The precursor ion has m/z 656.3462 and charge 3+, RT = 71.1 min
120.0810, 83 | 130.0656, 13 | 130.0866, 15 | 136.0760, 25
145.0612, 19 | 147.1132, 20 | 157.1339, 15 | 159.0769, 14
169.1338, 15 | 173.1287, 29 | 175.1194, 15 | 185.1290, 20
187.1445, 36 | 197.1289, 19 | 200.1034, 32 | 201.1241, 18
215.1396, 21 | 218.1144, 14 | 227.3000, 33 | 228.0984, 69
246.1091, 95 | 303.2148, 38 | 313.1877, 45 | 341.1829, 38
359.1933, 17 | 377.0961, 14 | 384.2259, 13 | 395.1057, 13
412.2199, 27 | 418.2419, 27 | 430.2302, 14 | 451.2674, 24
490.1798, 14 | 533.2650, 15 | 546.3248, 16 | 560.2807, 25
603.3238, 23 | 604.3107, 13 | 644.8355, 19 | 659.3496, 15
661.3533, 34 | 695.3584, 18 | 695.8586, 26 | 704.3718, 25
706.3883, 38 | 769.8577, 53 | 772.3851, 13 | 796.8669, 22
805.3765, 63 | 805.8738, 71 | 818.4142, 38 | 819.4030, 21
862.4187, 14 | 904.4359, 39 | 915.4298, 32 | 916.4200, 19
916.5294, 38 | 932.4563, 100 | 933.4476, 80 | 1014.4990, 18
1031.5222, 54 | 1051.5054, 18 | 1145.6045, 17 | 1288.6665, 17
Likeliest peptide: TVLHPTGPLFDQDSQALK (0.90)
Matched intensity: 27% | Measured neutral mass: 1966.017 Da | Stretches of unproven order: T1-V2, L3-H4, P5-G7, P8-L9, D11-Q12, S14-L17
What each peak is:
immonium F	120.08
y1-NH3	130.09
y1	147.11
a2	173.13
b2	201.12
int. QAL	313.19
b4	451.27
y5	546.32
b12-H2O^2	644.84
y6	661.35
b7	706.39
y7-NH3	772.39
y15-H2O^2	818.41
y8	904.44
b9	916.53
y9	1051.51
b12-H2O	1288.67

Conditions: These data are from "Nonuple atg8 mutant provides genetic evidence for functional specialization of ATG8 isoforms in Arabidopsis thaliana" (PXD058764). Sample organism: Arabidopsis thaliana. Sample conditions: strain: Col-0; material: seedlings, 7-day-old; extract: streptavidin pull-down of biotinylated proteins, on-bead trypsin digest. The digest was prepared with trypsin. Mass spectrometer: Orbitrap Exploris 480. Fragmentation method: HCD.